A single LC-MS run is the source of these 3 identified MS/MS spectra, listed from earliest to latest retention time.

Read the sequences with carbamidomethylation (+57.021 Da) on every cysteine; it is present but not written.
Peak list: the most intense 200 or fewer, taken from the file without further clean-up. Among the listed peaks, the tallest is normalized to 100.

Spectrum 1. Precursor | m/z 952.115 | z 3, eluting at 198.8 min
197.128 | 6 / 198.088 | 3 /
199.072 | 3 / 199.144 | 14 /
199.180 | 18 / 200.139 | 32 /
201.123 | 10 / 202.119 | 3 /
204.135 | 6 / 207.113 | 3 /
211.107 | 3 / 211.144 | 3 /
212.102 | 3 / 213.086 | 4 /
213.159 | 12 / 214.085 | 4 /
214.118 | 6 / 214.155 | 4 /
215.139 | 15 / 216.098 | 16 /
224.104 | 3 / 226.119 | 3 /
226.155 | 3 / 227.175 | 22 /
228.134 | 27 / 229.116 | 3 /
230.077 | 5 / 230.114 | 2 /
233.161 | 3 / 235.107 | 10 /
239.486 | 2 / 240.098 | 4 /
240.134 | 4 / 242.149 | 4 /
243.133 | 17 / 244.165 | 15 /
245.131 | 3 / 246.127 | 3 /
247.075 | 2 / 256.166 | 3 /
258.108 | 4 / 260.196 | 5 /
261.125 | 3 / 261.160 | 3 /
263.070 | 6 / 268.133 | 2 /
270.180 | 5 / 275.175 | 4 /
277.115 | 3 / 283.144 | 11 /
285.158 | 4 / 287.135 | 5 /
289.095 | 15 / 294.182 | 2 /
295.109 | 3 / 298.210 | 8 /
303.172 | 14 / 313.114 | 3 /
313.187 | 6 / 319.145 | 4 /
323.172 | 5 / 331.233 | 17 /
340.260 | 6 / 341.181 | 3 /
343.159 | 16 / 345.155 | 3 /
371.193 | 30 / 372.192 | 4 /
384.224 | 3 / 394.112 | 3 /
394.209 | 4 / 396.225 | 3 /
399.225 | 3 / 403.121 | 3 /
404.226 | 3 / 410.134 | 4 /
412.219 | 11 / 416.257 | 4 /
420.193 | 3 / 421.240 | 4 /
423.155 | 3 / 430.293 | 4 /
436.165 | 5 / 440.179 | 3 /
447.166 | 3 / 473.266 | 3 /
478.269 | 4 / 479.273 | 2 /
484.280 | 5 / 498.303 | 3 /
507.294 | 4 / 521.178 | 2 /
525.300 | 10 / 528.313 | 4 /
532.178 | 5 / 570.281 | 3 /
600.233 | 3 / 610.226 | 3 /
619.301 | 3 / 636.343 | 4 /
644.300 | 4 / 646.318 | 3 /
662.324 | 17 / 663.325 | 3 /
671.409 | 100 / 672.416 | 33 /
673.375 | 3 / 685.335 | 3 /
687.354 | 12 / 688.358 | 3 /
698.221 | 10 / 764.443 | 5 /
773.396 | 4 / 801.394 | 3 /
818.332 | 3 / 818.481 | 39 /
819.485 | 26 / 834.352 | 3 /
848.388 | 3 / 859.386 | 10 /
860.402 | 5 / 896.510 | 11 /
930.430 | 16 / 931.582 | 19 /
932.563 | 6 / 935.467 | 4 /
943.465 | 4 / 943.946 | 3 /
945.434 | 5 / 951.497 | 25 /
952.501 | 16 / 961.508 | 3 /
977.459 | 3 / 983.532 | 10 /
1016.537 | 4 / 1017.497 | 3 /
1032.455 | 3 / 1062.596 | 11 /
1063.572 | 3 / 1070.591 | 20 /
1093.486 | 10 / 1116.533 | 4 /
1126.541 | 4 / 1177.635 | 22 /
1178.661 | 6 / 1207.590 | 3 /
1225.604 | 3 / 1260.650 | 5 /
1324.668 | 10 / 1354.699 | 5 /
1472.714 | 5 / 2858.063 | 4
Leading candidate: IEQLCSGAAYCQFM(+15.99)DMLFPGSVALK with an M+2 precursor
Probability: 98%
Formula: C125H194N30O38S4 | Explained intensity: 38% | Protein: Microtubule-associated protein RP/EB family member 1 (MAPRE1, A0A674HT09) | Location: 63-87 | Species: Taeniopygia guttata
Annotated peaks: [(260.20, "y2"), (331.23, "y3"), (430.29, "y4"), (671.41, "y7"), (818.48, "y8"), (1062.60, "y10"), (1177.64, "y11"), (1324.67, "y12"), (243.13, "b2"), (371.19, "b3"), (484.28, "b4"), (644.30, "b5"), (859.39, "b8"), (930.43, "b9"), (1093.49, "b10"), (215.14, "a2"), (945.43, "precursor-H2O^3"), (198.09, "internal SGA-H2O"), (216.10, "internal SGA"), (287.14, "internal SGAA"), (341.18, "internal PGSV"), (394.11, "internal M(+15.99)DM"), (410.13, "internal FM(+15.99)D"), (412.22, "internal PGSVA"), (436.17, "internal CQF"), (525.30, "internal PGSVAL"), (672.42, "y7 isotope"), (819.49, "y8 isotope")]

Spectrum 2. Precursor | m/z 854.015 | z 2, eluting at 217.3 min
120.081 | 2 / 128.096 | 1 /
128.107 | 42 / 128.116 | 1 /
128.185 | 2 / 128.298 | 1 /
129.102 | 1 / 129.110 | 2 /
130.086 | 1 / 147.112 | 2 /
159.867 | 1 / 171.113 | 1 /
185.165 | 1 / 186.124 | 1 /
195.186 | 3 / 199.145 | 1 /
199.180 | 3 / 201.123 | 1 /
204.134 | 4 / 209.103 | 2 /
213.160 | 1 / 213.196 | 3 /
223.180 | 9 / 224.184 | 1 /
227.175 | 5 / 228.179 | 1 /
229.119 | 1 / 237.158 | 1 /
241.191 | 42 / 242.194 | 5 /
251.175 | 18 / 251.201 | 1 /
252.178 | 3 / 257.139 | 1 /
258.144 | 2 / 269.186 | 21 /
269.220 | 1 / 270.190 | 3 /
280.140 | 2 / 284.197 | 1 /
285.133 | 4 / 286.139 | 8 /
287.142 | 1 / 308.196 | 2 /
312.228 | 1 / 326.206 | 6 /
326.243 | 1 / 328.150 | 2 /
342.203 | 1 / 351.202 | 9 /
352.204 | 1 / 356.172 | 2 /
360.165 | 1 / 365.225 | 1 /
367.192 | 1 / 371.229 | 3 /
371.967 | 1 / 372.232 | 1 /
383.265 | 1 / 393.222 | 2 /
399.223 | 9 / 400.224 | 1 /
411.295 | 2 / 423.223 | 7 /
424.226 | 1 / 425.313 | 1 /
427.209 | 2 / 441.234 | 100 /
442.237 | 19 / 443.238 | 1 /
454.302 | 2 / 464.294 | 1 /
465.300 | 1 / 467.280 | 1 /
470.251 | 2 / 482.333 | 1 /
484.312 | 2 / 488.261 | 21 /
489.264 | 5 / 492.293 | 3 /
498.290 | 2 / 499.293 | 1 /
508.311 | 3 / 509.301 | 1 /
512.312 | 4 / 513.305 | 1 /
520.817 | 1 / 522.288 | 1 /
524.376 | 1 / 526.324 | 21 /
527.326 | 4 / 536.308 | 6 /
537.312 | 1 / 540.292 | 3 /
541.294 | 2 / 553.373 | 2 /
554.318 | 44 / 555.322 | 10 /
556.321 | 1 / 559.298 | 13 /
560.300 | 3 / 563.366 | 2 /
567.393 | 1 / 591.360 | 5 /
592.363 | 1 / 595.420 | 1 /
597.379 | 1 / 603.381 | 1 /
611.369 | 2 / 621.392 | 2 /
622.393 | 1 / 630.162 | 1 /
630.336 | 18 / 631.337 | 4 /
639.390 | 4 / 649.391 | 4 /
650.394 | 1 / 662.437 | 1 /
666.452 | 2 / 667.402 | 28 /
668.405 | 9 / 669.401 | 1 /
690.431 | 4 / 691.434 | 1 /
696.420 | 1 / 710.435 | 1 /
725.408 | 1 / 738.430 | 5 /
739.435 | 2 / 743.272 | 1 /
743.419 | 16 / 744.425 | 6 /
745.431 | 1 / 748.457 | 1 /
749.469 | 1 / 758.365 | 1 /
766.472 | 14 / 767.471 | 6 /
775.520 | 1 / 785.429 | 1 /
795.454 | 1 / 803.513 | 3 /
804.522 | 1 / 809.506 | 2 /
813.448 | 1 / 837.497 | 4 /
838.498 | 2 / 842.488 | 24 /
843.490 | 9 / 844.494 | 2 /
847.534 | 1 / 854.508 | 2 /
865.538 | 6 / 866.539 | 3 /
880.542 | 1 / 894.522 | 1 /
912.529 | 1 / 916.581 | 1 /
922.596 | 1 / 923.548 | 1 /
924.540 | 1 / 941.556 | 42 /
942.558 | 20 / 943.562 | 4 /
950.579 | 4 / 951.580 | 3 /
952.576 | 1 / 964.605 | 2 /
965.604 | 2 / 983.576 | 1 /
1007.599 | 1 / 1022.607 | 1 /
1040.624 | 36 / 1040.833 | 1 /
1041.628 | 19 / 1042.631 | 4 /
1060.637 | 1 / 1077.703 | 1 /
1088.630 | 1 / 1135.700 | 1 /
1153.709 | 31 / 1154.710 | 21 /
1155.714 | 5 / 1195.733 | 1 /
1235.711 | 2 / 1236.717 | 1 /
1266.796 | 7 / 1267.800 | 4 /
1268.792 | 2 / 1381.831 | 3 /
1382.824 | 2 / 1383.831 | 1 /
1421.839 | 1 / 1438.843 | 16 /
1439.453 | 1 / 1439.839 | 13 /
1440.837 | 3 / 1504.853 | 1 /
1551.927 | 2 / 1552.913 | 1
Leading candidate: (+42.01)-LLGDILVVVLAAHFGK
Probability: 85%
Lower-ranked matches: none of these (15%)
Formula: C82H135N19O20 | Explained intensity: 87%
Annotated peaks: [(147.11, "y1"), (204.13, "y2"), (351.20, "y3"), (488.26, "y4"), (559.30, "y5"), (630.34, "y6"), (743.42, "y7"), (842.49, "y8"), (941.56, "y9"), (1040.62, "y10"), (520.82, "y10^2"), (1153.71, "y11"), (1266.80, "y12"), (1381.83, "y13"), (1438.84, "y14"), (1551.93, "y15"), (269.19, "b2"), (326.21, "b3"), (441.23, "b4"), (554.32, "b5"), (667.40, "b6"), (766.47, "b7"), (865.54, "b8"), (964.61, "b9"), (129.10, "y1-H2O"), (130.09, "y1-NH3"), (186.12, "y2-H2O"), (470.25, "y4-H2O"), (251.18, "b2-H2O"), (308.20, "b3-H2O"), (423.22, "b4-H2O"), (536.31, "b5-H2O"), (649.39, "b6-H2O"), (748.46, "b7-H2O"), (847.53, "b8-H2O"), (128.11, "a1"), (241.19, "a2"), (526.32, "a5"), (171.11, "internal LG"), (185.17, "internal LV-CO"), (199.15, "internal VV"), (199.18, "internal IL-CO"), (201.12, "internal DI-CO"), (209.10, "internal AH"), (213.16, "internal LV"), (227.18, "internal IL"), (229.12, "internal DI"), (257.14, "internal HF-CO"), (280.14, "internal AAH"), (284.20, "internal VLA"), (285.13, "internal HF"), (286.14, "internal LGD"), (312.23, "internal LVV"), (326.24, "internal ILV"), (342.20, "internal DIL"), (356.17, "internal AHF"), (383.27, "internal VVLA"), (393.22, "internal LAAH"), (399.22, "internal LGDI"), (411.30, "internal LVVV"), (425.31, "internal ILVV"), (427.21, "internal AAHF"), (120.08, "immonium F"), (228.18, "internal IL isotope"), (242.19, "a2 isotope"), (252.18, "b2-H2O isotope"), (270.19, "b2 isotope"), (287.14, "internal LGD isotope"), (352.20, "y3 isotope"), (400.22, "internal LGDI isotope"), (424.23, "b4-H2O isotope"), (442.24, "b4 isotope"), (443.24, "b4 2nd isotope"), (489.26, "y4 isotope"), (527.33, "a5 isotope"), (537.31, "b5-H2O isotope"), (555.32, "b5 isotope"), (556.32, "b5 2nd isotope"), (560.30, "y5 isotope"), (631.34, "y6 isotope"), (650.39, "b6-H2O isotope"), (668.41, "b6 isotope"), (744.43, "y7 isotope"), (745.43, "y7 2nd isotope"), (767.47, "b7 isotope"), (843.49, "y8 isotope"), (844.49, "y8 2nd isotope"), (866.54, "b8 isotope"), (942.56, "y9 isotope"), (943.56, "y9 2nd isotope"), (965.60, "b9 isotope"), (1041.63, "y10 isotope"), (1042.63, "y10 2nd isotope"), (1154.71, "y11 isotope"), (1155.71, "y11 2nd isotope"), (1267.80, "y12 isotope"), (1268.79, "y12 2nd isotope"), (1382.82, "y13 isotope"), (1383.83, "y13 2nd isotope"), (1439.84, "y14 isotope"), (1440.84, "y14 2nd isotope")]

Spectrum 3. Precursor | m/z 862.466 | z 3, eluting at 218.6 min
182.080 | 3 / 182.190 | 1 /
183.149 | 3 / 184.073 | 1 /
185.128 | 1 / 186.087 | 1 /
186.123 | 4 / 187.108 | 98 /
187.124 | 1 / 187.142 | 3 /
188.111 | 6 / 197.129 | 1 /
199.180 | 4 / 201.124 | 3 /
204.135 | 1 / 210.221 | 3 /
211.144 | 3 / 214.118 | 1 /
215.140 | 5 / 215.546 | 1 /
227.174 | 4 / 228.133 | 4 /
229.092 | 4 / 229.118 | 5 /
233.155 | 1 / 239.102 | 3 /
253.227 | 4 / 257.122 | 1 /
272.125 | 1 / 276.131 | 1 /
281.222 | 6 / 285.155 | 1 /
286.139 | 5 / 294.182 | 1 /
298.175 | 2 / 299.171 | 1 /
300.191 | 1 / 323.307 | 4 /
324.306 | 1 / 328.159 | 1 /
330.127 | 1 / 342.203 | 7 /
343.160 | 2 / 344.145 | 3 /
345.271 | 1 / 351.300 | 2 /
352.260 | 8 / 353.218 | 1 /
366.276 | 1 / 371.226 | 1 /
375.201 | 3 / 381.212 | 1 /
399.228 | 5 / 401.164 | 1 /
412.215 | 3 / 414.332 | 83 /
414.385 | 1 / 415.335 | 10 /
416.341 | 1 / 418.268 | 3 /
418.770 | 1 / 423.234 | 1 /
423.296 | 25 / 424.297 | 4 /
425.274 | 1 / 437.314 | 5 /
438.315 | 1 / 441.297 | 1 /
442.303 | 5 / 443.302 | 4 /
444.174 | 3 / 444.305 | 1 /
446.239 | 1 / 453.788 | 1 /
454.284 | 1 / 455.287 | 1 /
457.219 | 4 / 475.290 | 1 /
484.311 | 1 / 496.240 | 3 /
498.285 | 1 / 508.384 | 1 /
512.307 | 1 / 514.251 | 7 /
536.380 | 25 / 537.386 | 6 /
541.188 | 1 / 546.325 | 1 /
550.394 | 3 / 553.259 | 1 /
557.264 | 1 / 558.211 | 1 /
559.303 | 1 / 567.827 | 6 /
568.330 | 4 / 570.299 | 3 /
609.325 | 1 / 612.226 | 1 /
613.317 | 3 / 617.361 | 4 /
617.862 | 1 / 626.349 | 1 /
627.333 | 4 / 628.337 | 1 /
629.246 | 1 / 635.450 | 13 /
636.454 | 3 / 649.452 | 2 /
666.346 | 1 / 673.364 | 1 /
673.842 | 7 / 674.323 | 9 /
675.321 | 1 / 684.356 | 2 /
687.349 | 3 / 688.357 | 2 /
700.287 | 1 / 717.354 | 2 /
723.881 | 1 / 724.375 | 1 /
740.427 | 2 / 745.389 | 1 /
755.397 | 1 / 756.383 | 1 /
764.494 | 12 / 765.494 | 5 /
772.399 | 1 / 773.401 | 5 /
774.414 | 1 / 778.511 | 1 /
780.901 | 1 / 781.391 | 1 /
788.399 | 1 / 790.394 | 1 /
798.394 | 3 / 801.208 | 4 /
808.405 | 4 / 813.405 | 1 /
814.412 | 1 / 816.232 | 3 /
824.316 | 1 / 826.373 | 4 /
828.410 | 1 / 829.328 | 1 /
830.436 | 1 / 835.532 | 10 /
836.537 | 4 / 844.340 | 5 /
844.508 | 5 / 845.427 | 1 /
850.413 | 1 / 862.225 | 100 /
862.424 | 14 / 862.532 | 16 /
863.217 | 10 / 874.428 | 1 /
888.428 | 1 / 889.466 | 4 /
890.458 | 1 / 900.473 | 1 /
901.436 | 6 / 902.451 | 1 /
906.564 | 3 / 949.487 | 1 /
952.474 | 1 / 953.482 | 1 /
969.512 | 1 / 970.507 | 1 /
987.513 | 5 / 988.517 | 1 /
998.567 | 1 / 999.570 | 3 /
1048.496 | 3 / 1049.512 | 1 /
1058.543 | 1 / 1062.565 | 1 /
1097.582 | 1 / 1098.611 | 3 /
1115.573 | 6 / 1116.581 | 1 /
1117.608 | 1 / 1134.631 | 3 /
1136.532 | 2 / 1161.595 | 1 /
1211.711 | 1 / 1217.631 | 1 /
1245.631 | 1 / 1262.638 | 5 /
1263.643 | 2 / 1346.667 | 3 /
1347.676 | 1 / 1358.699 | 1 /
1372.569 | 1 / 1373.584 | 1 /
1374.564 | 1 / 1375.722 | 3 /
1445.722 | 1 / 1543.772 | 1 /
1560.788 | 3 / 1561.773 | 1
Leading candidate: LTPLSNFDVQFLNAVGDLLDLIPA
Probability: 90%
Formula: C120H189N27O36 | Explained intensity: 22% | Protein: Phospholipase B-like (PLBD1, A0A674GAM3) | Location: 183-206 | Species: Taeniopygia guttata
Annotated peaks: [(187.11, "y2"), (300.19, "y3"), (215.14, "b2"), (425.27, "b4"), (512.31, "b5"), (626.35, "b6"), (987.51, "b9"), (1115.57, "b10"), (1262.64, "b11"), (1375.72, "b12"), (1560.79, "b14"), (197.13, "b2-H2O"), (294.18, "b3-H2O"), (609.33, "b6-NH3"), (755.40, "b7-H2O"), (756.38, "b7-NH3"), (969.51, "b9-H2O"), (1358.70, "b12-NH3"), (1543.77, "b14-NH3"), (187.14, "a2"), (484.31, "a5"), (228.13, "internal AVG"), (272.13, "internal VGD"), (285.16, "internal NAV"), (286.14, "internal GDL"), (298.18, "internal PLS"), (299.17, "internal LNA"), (342.20, "internal DLL"), (343.16, "internal DVQ"), (375.20, "internal VQF"), (412.22, "internal PLSN"), (446.24, "internal FLNA"), (455.29, "internal LLDL"), (188.11, "y2 isotope"), (970.51, "b9-H2O isotope"), (988.52, "b9 isotope"), (1116.58, "b10 isotope"), (1263.64, "b11 isotope")]

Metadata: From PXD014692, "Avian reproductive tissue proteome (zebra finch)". Sample source (organism): Taeniopygia guttata. Recorded for this sample: run type: fraction series; extract: RIPA buffer protein extract, SDS-PAGE in-gel tryptic digest. Protein digestion was performed with trypsin. The instrument in this experiment was Q Exactive; ions were fragmented by HCD.